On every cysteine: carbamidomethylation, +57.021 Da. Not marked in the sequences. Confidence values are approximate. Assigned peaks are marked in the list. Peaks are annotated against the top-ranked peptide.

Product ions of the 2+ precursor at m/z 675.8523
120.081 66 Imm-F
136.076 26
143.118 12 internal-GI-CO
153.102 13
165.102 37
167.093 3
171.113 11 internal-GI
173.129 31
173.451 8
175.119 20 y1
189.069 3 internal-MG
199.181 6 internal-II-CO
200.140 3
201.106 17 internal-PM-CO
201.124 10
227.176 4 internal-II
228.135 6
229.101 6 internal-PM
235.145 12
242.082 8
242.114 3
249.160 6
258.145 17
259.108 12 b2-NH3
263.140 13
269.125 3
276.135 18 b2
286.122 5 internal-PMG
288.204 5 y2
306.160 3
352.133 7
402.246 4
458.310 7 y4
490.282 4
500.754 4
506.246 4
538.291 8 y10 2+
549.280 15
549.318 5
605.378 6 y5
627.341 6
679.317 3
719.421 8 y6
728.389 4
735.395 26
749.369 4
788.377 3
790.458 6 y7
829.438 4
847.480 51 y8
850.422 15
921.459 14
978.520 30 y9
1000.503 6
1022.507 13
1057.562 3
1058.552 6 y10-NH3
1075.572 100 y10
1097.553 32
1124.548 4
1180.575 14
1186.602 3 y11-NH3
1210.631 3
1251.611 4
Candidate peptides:
  FQPMGANFGIIR: almost certain, 99%
Modifications: none | Elemental formula: C62H95N17O15S | Precursor error: -1.0 ppm | Explained intensity: 50% | Backbone bonds with an ion: 9 of 11 | Protein: Methylenetetrahydrofolate--tRNA-(uracil-5-)-methyltransferase TrmFO (trmFO, Q8REM9) | Location: 392-403 | Measured neutral mass: 1349.690 Da

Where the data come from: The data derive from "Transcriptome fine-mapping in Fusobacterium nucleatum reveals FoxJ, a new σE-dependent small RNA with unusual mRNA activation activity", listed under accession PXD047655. The material is from Fusobacterium nucleatum subsp. nucleatum ATCC 23726. The sample: strain: ATCC 23726; material: cells; genome: NZ_CP028109.1. The proteins underwent trypsin digestion. Measured on Orbitrap Fusion (HCD).